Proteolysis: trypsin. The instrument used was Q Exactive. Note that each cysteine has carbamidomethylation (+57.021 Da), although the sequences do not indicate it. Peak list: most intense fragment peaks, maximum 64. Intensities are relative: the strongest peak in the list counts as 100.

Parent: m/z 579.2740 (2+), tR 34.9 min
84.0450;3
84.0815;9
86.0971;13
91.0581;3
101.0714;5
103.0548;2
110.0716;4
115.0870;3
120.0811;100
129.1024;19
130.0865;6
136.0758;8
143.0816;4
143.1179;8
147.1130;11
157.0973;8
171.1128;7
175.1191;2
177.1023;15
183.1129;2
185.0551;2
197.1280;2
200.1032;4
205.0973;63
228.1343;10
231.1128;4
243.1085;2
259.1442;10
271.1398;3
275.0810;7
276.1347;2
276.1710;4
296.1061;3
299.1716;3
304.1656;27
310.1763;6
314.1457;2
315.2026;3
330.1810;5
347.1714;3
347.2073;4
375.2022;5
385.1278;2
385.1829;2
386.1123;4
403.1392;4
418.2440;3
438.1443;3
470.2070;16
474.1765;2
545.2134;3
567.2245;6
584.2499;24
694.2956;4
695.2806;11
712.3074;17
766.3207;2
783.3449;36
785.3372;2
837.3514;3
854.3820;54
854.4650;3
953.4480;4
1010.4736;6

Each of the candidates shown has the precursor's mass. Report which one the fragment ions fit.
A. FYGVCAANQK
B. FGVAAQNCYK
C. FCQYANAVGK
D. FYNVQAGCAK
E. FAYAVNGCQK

B, namely FGVAAQNCYK. Per candidate, the matched b and y ions number 2 for A, 12 for B, 2 for C, 2 for D and 2 for E.

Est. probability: 0.99
What each peak is: y1 at 147.1130, y2 at 310.1763, y3 at 470.2070, y4 at 584.2499, y5 at 712.3074, y6 at 783.3449, y7 at 854.3820, y8 at 953.4480, y9 at 1010.4736, b2 at 205.0973, b3 at 304.1656, b4 at 375.2022, y1-H2O at 129.1024, y1-NH3 at 130.0865, y4-NH3 at 567.2245, y5-NH3 at 695.2806, y6-NH3 at 766.3207, y7-NH3 at 837.3514, a2 at 177.1023, a3 at 276.1710, a4 at 347.2073, int AA-CO at 115.0870, int AA at 143.0816, int VA-CO at 143.1179, int GV at 157.0973, int VA at 171.1128, int AQ at 200.1032, int GVA at 228.1343, int QN at 243.1085, int AAQ at 271.1398, int NC at 275.0810, int GVAA at 299.1716, int AQN at 314.1457, int AAQN at 385.1829, int QNC at 403.1392, int NCY at 438.1443, int AQNC at 474.1765, Imm-Q-NH3 at 84.0450, Imm-K-NH3 at 84.0815, Imm-Q at 101.0714, Imm-F at 120.0811, Imm-Y at 136.0758